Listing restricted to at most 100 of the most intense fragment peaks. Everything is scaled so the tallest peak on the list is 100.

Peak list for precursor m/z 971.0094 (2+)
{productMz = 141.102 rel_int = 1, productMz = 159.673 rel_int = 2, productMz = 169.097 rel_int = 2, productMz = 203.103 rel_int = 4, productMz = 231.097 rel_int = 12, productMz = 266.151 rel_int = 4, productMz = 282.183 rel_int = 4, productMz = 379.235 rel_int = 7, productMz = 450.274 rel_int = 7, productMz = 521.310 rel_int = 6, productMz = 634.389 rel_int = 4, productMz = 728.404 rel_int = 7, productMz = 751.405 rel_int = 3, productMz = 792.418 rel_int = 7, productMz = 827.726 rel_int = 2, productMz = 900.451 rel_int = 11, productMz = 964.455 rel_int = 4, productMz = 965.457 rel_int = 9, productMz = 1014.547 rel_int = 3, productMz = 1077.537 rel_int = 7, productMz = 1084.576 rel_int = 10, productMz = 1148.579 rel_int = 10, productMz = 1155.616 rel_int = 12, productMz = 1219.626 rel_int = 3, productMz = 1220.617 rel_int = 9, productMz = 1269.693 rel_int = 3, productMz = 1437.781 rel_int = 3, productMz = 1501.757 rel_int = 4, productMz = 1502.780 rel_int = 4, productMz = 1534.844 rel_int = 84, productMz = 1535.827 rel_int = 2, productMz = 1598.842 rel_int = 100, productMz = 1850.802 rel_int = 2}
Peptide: TEIPPALAALGDGM[Oxidation]ITAGAR (confidence 90%)
Theoretical neutral mass: 1940.0037 Da
Precursor error: +0.3 ppm
Precursor neutral mass: 1940.004 Da
Order not fixed by the main ion series: T1-E2, I3-L7, G11-D12, G13-R20
Ion assignments:
792.418  y(8)
964.455  y(10) +GD
1077.537  y(11) +L
1148.579  y(12) +A
1219.626  y(13) +A
231.097  b(2) +TE
728.404  y(8)-CH4SO
1084.576  y(12)-CH4SO
1155.616  y(13)-CH4SO
203.103  a(2)

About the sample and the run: Species listed for the study: Spodoptera frugiperda and Trichoplusia ni. Conditions of this sample: strain: High Five; material: cells; extract: tryptic peptides, high pH reversed-phase prefractionated; method: MaxQuant Andromeda peak list, HCD FTMS. The protease used was trypsin. Fragment m/z values are singly charged equivalents where a charge could be assigned, and as recorded otherwise.